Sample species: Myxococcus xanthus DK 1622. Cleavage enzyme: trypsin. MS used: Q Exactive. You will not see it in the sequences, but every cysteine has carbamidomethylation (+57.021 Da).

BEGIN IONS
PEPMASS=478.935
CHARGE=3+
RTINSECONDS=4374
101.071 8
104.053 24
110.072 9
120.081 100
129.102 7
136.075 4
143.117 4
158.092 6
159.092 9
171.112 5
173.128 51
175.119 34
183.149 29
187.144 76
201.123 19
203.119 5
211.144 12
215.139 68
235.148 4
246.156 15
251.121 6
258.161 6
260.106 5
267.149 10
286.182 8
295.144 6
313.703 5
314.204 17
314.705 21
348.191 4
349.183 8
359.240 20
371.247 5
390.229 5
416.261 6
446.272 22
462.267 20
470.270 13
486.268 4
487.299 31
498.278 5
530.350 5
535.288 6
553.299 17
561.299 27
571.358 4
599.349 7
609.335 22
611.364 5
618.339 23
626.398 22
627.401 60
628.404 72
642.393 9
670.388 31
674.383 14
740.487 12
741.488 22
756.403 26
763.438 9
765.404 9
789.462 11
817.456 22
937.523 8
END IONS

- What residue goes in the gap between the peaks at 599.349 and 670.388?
  With a residue mass of 71.037, alanine (A) matches the gap of 71.039.

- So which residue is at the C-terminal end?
  That is arginine (R).

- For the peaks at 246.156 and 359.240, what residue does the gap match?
  The difference is 113.084, which corresponds to leucine or isoleucine (L/I), residue mass 113.084.

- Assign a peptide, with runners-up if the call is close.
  {"SLRELAFMQLAR": "99%"}

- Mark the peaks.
  - 175.119: y1
- 246.156: y2
- 359.240: y3
- 487.299: y4
- 618.339: y5
- 765.404: y6
- 674.383: y11²⁺
- 201.123: b2
- 486.268: b4
- 599.349: b5
- 670.388: b6
- 817.456: b7
- 158.092: y1-NH3
- 470.270: y4-NH3
- 173.128: a2
- 571.358: a5
- 642.393: a6
- 789.462: a7
- 101.071: Imm-Q
- 104.053: Imm-M
- 120.081: Imm-F
Probable second peptide in the scan: SLFFLSSR (2+, m/z 478.76): b3 348.191, y3 349.183, y4 462.267, y5 609.335, y6 756.403